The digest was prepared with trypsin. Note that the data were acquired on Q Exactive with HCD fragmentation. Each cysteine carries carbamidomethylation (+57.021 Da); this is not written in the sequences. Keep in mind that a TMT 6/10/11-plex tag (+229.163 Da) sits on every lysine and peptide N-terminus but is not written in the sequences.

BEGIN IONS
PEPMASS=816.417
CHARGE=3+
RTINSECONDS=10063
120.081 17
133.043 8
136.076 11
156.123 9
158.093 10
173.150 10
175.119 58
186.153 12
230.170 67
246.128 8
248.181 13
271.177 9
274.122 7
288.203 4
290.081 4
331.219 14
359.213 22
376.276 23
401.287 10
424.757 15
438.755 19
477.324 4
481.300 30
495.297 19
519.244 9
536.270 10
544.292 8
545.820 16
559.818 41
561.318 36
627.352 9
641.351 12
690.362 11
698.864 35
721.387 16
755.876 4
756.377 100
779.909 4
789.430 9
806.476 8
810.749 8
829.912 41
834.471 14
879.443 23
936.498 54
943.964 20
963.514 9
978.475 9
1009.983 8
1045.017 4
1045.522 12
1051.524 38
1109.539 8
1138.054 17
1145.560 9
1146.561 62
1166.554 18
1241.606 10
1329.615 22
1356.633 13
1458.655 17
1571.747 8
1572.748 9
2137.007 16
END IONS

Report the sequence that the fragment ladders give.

The precursor ion at m/z 816.417 carries charge 3+, so its neutral mass is 2446.229 Da.

y ladder from the C-terminus, baseline water + proton = 19.018:
y1 175.119: +156.101 = R
y2 288.203: +113.084 = L/I
y3 401.287: +113.084 = L/I
y4 561.318: +160.031 = C(+57.02)
y5 690.362: +129.044 = E
y6 789.430: +99.068 = V
y7 936.498: +147.068 = F
y8 1051.524: +115.026 = D
y9 1166.554: +115.030 = D
y10 1329.615: +163.061 = Y
y11 1458.655: +129.040 = E
y12 1571.747: +113.092 = L/I
Last y -> MH+ (whole peptide): 875.49 = an open gap

b series, reading in from the N-terminus, initial value a proton (1.007):
b1 359.213: +358.206 = E with the terminal +229.16
b2 519.244: +160.031 = C(+57.02)

From b 519.244, y 1571.747 and the neutral mass: 357.25 = K(+229.16)

Matched to ECKIEYDDFVECLLR, 2446.228 Da calc. The steps do not tell L from I, so the letters chosen there are not shown by the ladders.

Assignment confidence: confident
Peak annotations: {"b(8)^2+": 756.377, "cleaved tag": 230.170, "y(1)": 175.119, "y(7)": 936.498, "b(9)^2+": 829.912, "b(5)^2+": 559.818, "y(8)": 1051.524, "y(4)": 561.318, "b(7)^2+": 698.864, "b(10)^2+": 879.443, "y(10)": 1329.615, "b(1)": 359.213, "b(11)^2+": 943.964, "b(4)^2+": 495.297, "b(3)^2+": 438.755, "y(9)": 1166.554, "imm F": 120.081, "y(11)": 1458.655, "a(1)": 331.219, "b(6)^2+": 641.351, "imm Y": 136.076, "y(5)": 690.362, "y(1)-17": 158.093, "y(3)": 401.287, "y(12) iso1": 1572.748, "y(2)-17": 271.177, "y(6)": 789.430, "b(2)": 519.244, "y(4)-17": 544.292, "y(12)": 1571.747, "internal-CL-28": 246.128, "prec-17^3+": 810.749, "imm C(cam)": 133.043, "internal-CL": 274.122, "y(2)": 288.203, "y(14)^2+": 1045.017, "internal-EC": 290.081}